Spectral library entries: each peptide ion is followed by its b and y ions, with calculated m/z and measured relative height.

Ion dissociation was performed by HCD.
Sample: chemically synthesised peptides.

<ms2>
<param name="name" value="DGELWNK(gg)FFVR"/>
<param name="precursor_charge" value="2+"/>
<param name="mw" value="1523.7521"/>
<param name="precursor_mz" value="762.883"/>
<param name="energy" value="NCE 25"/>
<mz_array>1110.584 1104.511 957.442 924.505 810.462 705.370 676.859 612.338 601.262 568.324 555.796 421.256 415.182 302.098 274.187 175.119</mz_array>
<intensity_array>1000 170 210 960 230 260 120 410 170 420 220 260 370 600 120 260</intensity_array>
<ann>"y7" "b8" "b7" "y6" "y5" "y10 2+" "y9 2+" "y8 2+" "b5" "y4" "y7 2+" "y3" "b4" "b3" "y2" "y1"</ann>
</ms2>

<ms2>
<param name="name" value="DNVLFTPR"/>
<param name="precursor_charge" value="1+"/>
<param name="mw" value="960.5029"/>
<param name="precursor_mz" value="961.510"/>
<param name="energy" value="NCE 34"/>
<mz_array>846.483 732.440 690.346 633.372 589.298 520.288 442.230 373.219 329.146 272.172 230.077 175.119</mz_array>
<intensity_array>1000 50 90 50 120 50 400 90 910 330 450 190</intensity_array>
<ann>"y7" "y6" "b6" "y5" "b5" "y4" "b4" "y3" "b3" "y2" "b2" "y1"</ann>
</ms2>

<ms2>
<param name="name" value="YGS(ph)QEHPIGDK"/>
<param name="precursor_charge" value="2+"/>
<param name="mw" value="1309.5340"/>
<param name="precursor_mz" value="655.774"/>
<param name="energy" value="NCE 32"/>
<mz_array>1164.436 923.458 795.400 782.250 666.357 645.192 574.243 545.732 529.298 462.233 432.245 388.090 333.682 319.161 262.140 221.092 147.113</mz_array>
<intensity_array>20 140 160 70 280 20 20 20 1000 50 120 50 10 510 110 110 230</intensity_array>
<ann>"b10" "y8" "y7" "b6" "y6" "b5" "y10 2+" "y9 2+" "y5" "y8 2+" "y4" "b3" "y6 2+" "y3" "y2" "b2" "y1"</ann>
</ms2>

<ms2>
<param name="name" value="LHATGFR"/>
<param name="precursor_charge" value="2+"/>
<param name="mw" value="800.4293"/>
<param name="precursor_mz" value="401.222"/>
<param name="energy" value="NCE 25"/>
<mz_array>688.353 551.294 480.257 379.209 344.680 322.187 251.150 175.119</mz_array>
<intensity_array>40 1000 210 40 980 90 520 30</intensity_array>
<ann>"y6" "y5" "y4" "y3" "y6 2+" "y2" "b2" "y1"</ann>
</ms2>

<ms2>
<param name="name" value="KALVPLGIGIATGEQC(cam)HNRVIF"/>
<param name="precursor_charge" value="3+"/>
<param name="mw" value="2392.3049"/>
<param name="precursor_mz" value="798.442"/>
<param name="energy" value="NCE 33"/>
<mz_array>1360.643 1259.595 1202.573 1073.531 1041.052 1033.677 991.517 962.640 945.472 942.991 886.449 857.938 849.556 801.396 792.534 785.442 772.886 716.344 680.825 679.450 648.383 630.301 537.269 534.340 481.823 473.240 425.281 412.292 393.224 313.223 279.170 200.139 166.086</mz_array>
<intensity_array>30 80 20 70 10 10 220 30 80 30 70 20 90 60 40 120 10 40 50 80 160 20 10 80 10 20 40 1000 20 420 30 180 70</intensity_array>
<ann>"y11" "y10" "y9" "y8" "y19 2+" "b11" "y18 2+" "b10" "y7" "y17 2+" "y16 2+" "y15 2+" "b9" "y14 2+" "b8" "y6" "y13 2+" "y12 2+" "y11 2+" "b7" "y5" "y10 2+" "y8 2+" "y4" "b10 2+" "y7 2+" "b9 2+" "b4" "y6 2+" "b3" "y2" "b2" "y1"</ann>
</ms2>

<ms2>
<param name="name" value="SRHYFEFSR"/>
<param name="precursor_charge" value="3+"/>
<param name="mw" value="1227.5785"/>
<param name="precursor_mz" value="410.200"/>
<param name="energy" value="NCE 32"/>
<mz_array>848.394 820.374 691.331 685.330 544.263 538.262 410.690 409.219 381.199 346.169 272.635 262.151 244.140 205.113 191.103 175.119</mz_array>
<intensity_array>50 30 40 350 420 660 40 570 1000 60 110 200 420 10 130 230</intensity_array>
<ann>"y6" "b6" "b5" "y5" "b4" "y4" "b6 2+" "y3" "b3" "b5 2+" "b4 2+" "y2" "b2" "y3 2+" "b3 2+" "y1"</ann>
</ms2>

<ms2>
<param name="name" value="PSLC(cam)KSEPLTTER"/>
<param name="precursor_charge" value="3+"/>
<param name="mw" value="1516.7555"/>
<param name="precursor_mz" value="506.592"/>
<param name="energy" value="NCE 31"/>
<mz_array>1220.594 1060.563 932.468 845.436 802.376 716.394 710.859 673.334 667.343 619.341 610.801 586.302 557.284 530.785 506.760 506.257 458.207 450.218 405.209 401.692 358.701 337.171 304.162 298.176 185.092 175.119</mz_array>
<intensity_array>30 80 270 100 150 940 670 40 210 290 260 90 10 110 130 1000 110 160 200 160 500 40 40 50 190 140</intensity_array>
<ann>"y10" "y9" "y8" "y7" "b7" "y6" "y12 2+" "b6" "y11 2+" "y5" "y10 2+" "b5" "b10 2+" "y9 2+" "b9 2+" "y4" "b4" "b8 2+" "y3" "b7 2+" "y6 2+" "b6 2+" "y2" "b3" "b2" "y1"</ann>
</ms2>

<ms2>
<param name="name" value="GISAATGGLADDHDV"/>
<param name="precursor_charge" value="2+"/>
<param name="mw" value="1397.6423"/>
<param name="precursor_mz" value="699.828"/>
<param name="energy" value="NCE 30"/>
<mz_array>1228.544 1141.512 1070.475 999.438 898.390 841.369 671.263 600.226 485.199 400.219 370.172 329.182 258.145 171.113 118.086</mz_array>
<intensity_array>260 150 480 1000 910 380 370 260 140 160 370 200 300 320 100</intensity_array>
<ann>"y13" "y12" "y11" "y10" "y9" "y8" "y6" "y5" "y4" "b5" "y3" "b4" "b3" "b2" "y1"</ann>
</ms2>

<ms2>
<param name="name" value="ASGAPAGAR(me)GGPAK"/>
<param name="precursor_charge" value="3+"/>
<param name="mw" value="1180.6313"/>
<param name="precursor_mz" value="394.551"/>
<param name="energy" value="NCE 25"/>
<mz_array>895.511 798.458 727.421 555.804 512.288 483.778 448.259 399.733 364.214 287.135 216.098 159.076 147.113</mz_array>
<intensity_array>50 60 70 170 340 90 1000 40 30 30 60 100 40</intensity_array>
<ann>"y10" "y9" "y8" "y13 2+" "y12 2+" "y11 2+" "y10 2+" "y9 2+" "y8 2+" "b4" "b3" "b2" "y1"</ann>
</ms2>

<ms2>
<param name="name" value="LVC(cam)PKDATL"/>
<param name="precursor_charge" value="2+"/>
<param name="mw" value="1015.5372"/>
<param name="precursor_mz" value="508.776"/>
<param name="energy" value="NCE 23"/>
<mz_array>903.460 885.450 804.392 784.402 644.361 547.309 452.234 443.229 402.700 373.190 233.150 213.160 132.102</mz_array>
<intensity_array>90 290 1000 130 540 40 70 150 680 270 100 330 270</intensity_array>
<ann>"y8" "b8" "y7" "b7" "y6" "y5" "y8 2+" "b8 2+" "y7 2+" "b3" "y2" "b2" "y1"</ann>
</ms2>

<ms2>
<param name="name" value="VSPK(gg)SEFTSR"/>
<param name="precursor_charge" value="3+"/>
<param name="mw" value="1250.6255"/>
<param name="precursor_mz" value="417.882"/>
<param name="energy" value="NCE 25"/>
<mz_array>968.480 742.373 726.342 639.310 576.786 533.270 526.298 510.267 484.743 363.199 263.653 262.151 255.637 187.108 182.103 175.119</mz_array>
<intensity_array>20 30 120 40 160 1000 10 250 40 210 10 60 40 200 10 20</intensity_array>
<ann>"y7" "b6" "y6" "y5" "y9 2+" "y8 2+" "b4" "y4" "y7 2+" "y3" "b4 2+" "y2" "y4 2+" "b2" "y3 2+" "y1"</ann>
</ms2>

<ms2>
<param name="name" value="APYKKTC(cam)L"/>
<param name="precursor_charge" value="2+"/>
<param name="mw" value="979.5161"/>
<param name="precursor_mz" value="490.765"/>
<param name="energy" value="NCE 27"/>
<mz_array>909.486 812.433 689.398 649.370 588.350 521.275 460.255 455.247 425.218 406.720 393.180 332.160 292.133 169.097</mz_array>
<intensity_array>50 280 20 150 20 80 20 1000 60 90 20 20 40 120</intensity_array>
<ann>"y7" "y6" "b6" "y5" "b5" "y4" "b4" "y7 2+" "b7 2+" "y6 2+" "y3" "b3" "y2" "b2"</ann>
</ms2>